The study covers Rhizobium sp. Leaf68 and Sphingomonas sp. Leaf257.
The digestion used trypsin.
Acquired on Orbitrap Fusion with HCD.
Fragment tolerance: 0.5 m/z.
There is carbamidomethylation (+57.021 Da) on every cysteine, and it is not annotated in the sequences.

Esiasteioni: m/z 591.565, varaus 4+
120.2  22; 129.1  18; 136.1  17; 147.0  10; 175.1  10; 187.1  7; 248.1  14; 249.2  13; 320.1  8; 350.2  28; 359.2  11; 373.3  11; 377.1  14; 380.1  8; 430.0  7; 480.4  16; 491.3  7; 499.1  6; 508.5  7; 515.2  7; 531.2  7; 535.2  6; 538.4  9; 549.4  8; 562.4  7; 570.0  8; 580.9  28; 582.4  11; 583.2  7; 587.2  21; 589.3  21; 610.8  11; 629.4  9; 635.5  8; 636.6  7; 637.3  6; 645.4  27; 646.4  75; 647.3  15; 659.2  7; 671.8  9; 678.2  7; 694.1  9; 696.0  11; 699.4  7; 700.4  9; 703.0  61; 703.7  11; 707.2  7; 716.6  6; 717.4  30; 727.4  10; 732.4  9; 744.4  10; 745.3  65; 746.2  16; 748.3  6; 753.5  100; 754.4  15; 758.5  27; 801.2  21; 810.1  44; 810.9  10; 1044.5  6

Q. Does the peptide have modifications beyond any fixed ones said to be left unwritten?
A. None to report.

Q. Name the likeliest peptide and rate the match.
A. RYGPDGVLTDEVRFPVSNITK
How sure: high, 99%
Alternatives: none

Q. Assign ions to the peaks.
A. 753.5 is y13^2+, 646.4 is b6, 745.3 is b7, 703.0 is y12^2+, 810.1 is y14^2+, 717.4 is a7, 580.9 is y10^2+, 645.4 is y11^2+, 758.5 is y7, 120.2 is immonium F, 587.2 is prec-18^4+, 589.3 is b5, 129.1 is a1 or y1-18, 136.1 is immonium Y, 746.2 is b7 iso1, 480.4 is b9^2+, 647.3 is b6 iso1, 377.1 is b3, 248.1 is y2, 359.2 is b3-18, 373.3 is b7^2+, 147.0 is y1, 727.4 is b7-18, 744.4 is y13-18^2+, 320.1 is b2, 562.4 is y5, 531.2 is y9^2+, 1044.5 is y9-17

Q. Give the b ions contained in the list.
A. b2, b3, b5, b6, b7 and b9.

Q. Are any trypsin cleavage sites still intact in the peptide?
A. n = 2; after R1 and R13.

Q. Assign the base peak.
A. m/z 753.5 is y13^2+: the last 13 residues (TDEVRFPVSNITK), charge 2+.